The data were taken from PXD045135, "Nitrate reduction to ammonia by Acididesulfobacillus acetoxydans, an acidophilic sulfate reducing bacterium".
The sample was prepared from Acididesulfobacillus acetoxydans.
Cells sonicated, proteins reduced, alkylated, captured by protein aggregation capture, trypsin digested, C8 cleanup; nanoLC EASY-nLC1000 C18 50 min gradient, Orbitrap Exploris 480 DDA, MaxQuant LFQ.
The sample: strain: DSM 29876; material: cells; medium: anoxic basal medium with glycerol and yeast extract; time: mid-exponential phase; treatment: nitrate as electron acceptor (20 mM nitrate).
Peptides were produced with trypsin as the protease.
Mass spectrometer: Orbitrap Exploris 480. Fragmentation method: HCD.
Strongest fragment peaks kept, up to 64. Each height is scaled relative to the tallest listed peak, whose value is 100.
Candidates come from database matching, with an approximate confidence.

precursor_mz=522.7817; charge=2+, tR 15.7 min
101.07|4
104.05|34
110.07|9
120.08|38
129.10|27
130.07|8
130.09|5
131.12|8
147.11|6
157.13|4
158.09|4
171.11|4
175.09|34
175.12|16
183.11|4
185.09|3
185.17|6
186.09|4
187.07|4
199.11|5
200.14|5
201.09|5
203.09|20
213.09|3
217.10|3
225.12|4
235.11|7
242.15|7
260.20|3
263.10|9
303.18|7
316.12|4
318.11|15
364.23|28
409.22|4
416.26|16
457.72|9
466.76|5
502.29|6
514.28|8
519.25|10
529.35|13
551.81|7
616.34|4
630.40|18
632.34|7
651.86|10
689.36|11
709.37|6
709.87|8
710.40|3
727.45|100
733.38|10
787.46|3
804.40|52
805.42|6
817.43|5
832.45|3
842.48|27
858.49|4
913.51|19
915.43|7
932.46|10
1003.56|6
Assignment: MADPTIIQR, 99%
Modifications: none
Mass error: +5.2 ppm
Matched intensity: 52%
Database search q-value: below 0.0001
From protein: Pyridoxal 5'-phosphate synthase subunit PdxS (pdxS, A0A8S0XAI0)
Residues: 61-69
Order taken from the database: none
Fragment assignments: 101.07 -> imm. Q, 104.05 -> imm. M, 158.09 -> y1-NH3, 171.11 -> int(PT-CO), 175.09 -> a2, 175.12 -> y1, 185.09 -> int(DP-CO), 187.07 -> int(AD), 199.11 -> int(PT), 203.09 -> b2, 213.09 -> int(DP), 242.15 -> int(IQ), 303.18 -> y2, 318.11 -> b3, 364.23 -> y6(2+), 416.26 -> y3, 514.28 -> precursor-NH3(2+), 529.35 -> y4, 630.40 -> y5, 727.45 -> y6, 842.48 -> y7, 913.51 -> y8